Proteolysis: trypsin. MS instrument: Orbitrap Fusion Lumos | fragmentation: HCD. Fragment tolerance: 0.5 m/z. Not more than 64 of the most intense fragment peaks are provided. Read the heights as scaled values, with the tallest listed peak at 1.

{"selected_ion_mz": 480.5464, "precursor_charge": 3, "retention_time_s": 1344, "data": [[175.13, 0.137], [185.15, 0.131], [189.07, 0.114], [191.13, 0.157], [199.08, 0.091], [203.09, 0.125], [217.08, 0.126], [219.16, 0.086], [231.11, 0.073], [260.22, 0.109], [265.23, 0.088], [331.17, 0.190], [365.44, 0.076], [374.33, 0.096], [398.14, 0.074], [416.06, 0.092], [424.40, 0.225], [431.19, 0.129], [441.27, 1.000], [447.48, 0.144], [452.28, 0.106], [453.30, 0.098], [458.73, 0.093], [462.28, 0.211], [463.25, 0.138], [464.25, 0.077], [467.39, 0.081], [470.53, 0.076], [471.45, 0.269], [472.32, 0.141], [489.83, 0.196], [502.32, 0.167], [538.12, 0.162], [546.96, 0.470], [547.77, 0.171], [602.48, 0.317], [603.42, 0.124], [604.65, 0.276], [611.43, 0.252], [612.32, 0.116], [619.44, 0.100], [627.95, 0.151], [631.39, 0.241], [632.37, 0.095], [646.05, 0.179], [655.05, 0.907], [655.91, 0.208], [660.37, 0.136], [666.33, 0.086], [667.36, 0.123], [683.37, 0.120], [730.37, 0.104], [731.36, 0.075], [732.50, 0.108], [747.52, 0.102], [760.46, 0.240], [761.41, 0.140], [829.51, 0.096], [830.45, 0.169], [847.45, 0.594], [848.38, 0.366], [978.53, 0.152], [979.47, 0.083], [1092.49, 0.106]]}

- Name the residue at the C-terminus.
  The residue is arginine (R).

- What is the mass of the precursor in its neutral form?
  That works out to 1438.617 Da: (m/z − 1.00728) × 3.

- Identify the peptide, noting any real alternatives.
  MSENMSEEAQKR, 0.99

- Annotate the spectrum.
  y11++ 655.05, y7 847.45, y9++ 546.96, y7 13C 848.38, y10-H2O++ 602.48, y10++ 611.43, y5 631.39, y6 760.46, y7++ 424.40, b4 462.28, y8++ 489.83, y7-NH3 830.45, y4 502.32, a2 191.13, y8 978.53, y6 13C 761.41, y1 175.13, y9 1092.49, y5 13C 632.37, b2 219.16, y8 13C 979.47

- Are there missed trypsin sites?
  Cleavage did not occur after K11; the total is 1.

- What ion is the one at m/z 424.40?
  The peak at m/z 424.40 is the ion y7++, which here means the last 7 residues (SEEAQKR), charge 2+.

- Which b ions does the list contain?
  b2 and b4.

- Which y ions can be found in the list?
  y1, y4, y5, y6, y7, y8, y9, y10 and y11.